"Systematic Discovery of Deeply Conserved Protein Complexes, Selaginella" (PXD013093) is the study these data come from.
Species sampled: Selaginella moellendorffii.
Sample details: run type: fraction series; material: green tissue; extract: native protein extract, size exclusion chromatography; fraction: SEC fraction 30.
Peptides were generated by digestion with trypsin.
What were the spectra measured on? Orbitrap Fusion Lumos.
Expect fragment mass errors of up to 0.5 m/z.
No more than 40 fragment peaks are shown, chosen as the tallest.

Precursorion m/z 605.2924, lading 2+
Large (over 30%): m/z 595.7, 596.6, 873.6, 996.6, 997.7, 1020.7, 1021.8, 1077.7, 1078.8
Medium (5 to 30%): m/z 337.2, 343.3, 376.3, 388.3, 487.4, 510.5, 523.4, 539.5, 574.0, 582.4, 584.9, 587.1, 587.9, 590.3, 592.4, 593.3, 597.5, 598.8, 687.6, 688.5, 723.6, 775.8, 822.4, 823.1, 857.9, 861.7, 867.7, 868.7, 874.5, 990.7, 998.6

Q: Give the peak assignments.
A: {"337.2": "y(3)", "523.4": "y(5)", "723.6": "y(7)", "388.3": "b(4)", "487.4": "b(5)", "687.6": "b(7)", "873.6": "b(9)", "1020.7": "b(10)", "1077.7": "b(11)", "539.5": "b(11)^2", "592.4": "y(6)-H2O", "582.4": "b(6)-H2O", "596.6": "precursor-H2O^2", "874.5": "b(9)+i", "1021.8": "b(10)+i", "1078.8": "b(11)+i"}

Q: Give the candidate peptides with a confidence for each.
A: {"KGSDVISGEFGN": "98%"}

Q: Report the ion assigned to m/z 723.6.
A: It is y(7) at m/z 723.6: the last 7 residues (ISGEFGN), charge 1+.

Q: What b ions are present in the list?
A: b4, b5, b7, b9, b10 and b11.

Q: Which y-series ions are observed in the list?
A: y3, y5 and y7.

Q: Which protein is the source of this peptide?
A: DUF5077 domain-containing protein (SELMODRAFT_441509, D8RK59), residues 230 to 241 (shared; other genes: 1).